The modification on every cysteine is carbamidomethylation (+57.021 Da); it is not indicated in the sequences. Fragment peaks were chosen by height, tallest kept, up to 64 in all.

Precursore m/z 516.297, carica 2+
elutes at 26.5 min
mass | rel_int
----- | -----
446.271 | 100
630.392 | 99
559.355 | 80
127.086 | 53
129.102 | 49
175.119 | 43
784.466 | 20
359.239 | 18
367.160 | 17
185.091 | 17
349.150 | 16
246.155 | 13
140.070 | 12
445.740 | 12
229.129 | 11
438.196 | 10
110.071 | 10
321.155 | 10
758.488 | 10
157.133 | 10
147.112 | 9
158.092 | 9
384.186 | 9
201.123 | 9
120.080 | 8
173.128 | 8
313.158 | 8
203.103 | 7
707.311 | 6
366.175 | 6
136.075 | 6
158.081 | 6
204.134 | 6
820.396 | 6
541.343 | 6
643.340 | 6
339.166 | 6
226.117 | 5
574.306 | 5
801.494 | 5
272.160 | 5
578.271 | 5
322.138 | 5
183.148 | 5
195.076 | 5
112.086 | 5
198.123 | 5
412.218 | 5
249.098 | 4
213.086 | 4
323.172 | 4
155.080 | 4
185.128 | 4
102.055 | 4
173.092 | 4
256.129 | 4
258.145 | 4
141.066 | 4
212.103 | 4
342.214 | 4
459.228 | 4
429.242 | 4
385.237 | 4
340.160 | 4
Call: (+43.01)-ETKALSLAR
Estimated probability: 0.60
Could also be: ETK(+43.01)ALSLAR (confidence 0.40)
Precursor neutral mass: 1030.579 Da
What each peak is, taking the likeliest candidate:
immonium E: 102.055
immonium R-NH3: 112.086
internal-AL-CO: 157.133
y1-NH3: 158.092
internal-LS-CO: 173.128
y1: 175.119
internal-AL: 185.128
internal-LS: 201.123
y2-NH3: 229.129
y2: 246.155
internal-ALS: 272.160
y3-NH3: 342.214
y3: 359.239
b3-H2O: 384.186
b8 2+: 429.242
y4: 446.271
y5-H2O: 541.343
y5: 559.355
y6: 630.392
y7: 758.488

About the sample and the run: Sample from Homo sapiens. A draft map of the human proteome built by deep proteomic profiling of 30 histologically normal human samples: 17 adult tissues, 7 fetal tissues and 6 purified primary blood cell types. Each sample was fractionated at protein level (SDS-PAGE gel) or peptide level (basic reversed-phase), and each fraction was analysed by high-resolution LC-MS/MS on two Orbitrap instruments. Conditions of this sample: clinical group: histologically normal; time: adult; material: lung; extract: SDS-PAGE gel protein fractionation; method: gel fractionation, LTQ Orbitrap Velos; fraction: 08. The peptides come from proteins digested with trypsin. Fragmentation | HCD.